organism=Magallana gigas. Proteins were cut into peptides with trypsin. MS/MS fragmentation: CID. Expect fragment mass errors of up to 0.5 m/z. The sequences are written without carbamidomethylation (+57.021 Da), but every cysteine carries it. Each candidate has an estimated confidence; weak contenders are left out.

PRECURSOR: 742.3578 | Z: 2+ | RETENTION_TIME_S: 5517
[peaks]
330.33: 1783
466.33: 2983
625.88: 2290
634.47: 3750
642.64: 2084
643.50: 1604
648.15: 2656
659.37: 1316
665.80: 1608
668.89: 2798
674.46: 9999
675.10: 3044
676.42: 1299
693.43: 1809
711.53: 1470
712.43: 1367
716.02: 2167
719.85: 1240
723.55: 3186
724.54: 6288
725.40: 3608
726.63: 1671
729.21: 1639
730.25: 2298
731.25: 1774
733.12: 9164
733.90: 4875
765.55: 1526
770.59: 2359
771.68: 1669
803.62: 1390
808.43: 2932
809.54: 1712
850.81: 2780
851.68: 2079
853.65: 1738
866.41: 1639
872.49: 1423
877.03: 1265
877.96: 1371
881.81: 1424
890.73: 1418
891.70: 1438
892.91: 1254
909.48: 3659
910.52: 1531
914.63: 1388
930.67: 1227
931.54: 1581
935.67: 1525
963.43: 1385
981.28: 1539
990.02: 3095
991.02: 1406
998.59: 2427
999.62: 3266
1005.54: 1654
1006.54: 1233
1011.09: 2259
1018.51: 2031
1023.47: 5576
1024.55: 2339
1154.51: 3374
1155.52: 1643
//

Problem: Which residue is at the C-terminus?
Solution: K, that is, lysine.

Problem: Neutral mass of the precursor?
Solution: 1482.701 Da, found by subtracting 1.00728 from the m/z and multiplying the difference by 2.

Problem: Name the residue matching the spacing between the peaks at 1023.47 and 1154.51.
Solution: It works out to 131.04, which fits methionine (M) (residue mass 131.04).

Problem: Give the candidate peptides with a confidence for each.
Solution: TDIMNTDNITFAK
Probability correct: 99%

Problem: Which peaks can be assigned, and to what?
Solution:
ion	m/z
precursor-H2O++	733.12
y9	1023.47
y11++	634.47
y8	909.48
y10	1154.51
y4	466.33
y7	808.43
y9 iso1	1024.55
b9	1018.51
y6	693.43
y7 iso1	809.54
y9-H2O	1005.54
y10 iso1	1155.52
y8 iso1	910.52
b6-NH3	659.37
y6-NH3 or b6	676.42

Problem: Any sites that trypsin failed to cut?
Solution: The peptide contains none.

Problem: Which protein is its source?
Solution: PRORP domain-containing protein (A0A8W8I1F3), residues 154 to 166.

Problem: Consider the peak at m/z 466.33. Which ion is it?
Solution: The m/z 466.33 peak is y4, meaning the last 4 residues (TFAK), charge 1+.